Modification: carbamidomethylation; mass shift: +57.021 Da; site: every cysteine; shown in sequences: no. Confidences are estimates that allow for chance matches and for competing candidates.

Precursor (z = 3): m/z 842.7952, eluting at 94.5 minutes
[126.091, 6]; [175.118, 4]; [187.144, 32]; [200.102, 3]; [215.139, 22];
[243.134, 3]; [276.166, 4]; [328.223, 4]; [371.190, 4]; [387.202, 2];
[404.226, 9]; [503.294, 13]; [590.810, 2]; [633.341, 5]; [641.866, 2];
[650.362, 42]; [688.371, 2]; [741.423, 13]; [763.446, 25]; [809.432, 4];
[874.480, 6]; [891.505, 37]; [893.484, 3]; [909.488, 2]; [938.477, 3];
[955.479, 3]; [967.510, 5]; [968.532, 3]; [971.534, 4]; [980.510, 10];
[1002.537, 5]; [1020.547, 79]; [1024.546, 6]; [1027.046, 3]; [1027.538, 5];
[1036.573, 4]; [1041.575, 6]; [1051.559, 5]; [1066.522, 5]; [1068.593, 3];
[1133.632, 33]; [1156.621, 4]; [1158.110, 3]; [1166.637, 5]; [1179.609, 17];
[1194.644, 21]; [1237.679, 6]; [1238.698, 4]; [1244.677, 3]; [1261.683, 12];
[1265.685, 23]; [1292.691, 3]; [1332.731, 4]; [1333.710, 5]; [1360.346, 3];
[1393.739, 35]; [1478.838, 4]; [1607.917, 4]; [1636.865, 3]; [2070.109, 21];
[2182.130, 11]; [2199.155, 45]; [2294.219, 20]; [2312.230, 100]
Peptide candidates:
- TLLEQRPEGK[Acetyl]AQIEQIFVQTR 90%
Formula: C111H184N32O35
Explained intensity: 86%
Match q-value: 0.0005
Precursor neutral mass: 2525.364 Da
Order not shown by the fragments: T1-L2, P7-E8
Assigned peaks:
y19: 2312.230
y8: 1020.547
y18: 2199.155
y5: 650.362
y7: 891.505
b12: 1393.739
y9: 1133.632
a2: 187.144
y6: 763.446
b11: 1265.685
b2: 215.139
b10: 1194.644
y17: 2070.109
y19-H2O: 2294.219
b6: 741.423
y4: 503.294
y10: 1261.683
y18-NH3: 2182.130
y3: 404.226
b9: 1024.546
immonium K(ac)-NH3: 126.091
y7-NH3: 874.480
b8: 967.510
y8-H2O: 1002.537
b11++: 633.341
b3: 328.223
int(LEQ): 371.190
y2: 276.166
b14-H2O++: 809.432
y11: 1332.731
y1: 175.118
y19++: 1156.621
y16++: 971.534
int(LE): 243.134
int(AQ): 200.102
y17-NH3++: 1027.046
y15++: 893.484
y10-NH3: 1244.677
y3-NH3: 387.202
b12-H2O++: 688.371

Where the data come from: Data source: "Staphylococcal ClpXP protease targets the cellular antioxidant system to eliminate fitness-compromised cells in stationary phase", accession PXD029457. Species: Staphylococcus aureus. Protease: trypsin. The spectra were recorded on Orbitrap Fusion Lumos.